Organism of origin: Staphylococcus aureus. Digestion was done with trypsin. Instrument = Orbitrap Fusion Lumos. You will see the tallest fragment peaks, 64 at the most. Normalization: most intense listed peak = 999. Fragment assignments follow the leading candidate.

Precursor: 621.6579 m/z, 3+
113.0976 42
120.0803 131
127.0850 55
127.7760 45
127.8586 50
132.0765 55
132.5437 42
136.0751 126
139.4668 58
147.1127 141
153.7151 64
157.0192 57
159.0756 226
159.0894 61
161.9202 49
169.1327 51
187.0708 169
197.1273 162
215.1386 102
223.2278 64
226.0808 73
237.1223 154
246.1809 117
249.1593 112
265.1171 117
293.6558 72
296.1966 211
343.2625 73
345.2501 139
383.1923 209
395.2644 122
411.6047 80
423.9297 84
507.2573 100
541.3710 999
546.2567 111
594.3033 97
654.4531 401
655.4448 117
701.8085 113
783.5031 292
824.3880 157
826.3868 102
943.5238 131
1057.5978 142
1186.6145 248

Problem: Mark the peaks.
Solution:
* 147.1127 = y1
* 246.1809 = y2
* 345.2501 = y3
* 541.3710 = y5
* 654.4531 = y6
* 783.5031 = y7
* 943.5238 = y8
* 1186.6145 = y10
* 187.0708 = b2
* 383.1923 = b4-H2O
* 546.2567 = b5-H2O
* 159.0756 = a2
* 169.1327 = int(PV-CO)
* 197.1273 = int(PV)
* 215.1386 = int(LT)
* 237.1223 = int(TY-CO)
* 265.1171 = int(TY)
* 296.1966 = int(PVV)
* 395.2644 = int(PVVV)
* 136.0751 = imm. Y

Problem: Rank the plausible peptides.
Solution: DALTYIENC(+57.02)ELPVVVK - very high, 99%

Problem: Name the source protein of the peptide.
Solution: Phosphoribosylamine--glycine ligase (purD, P65895), residues 129 to 144.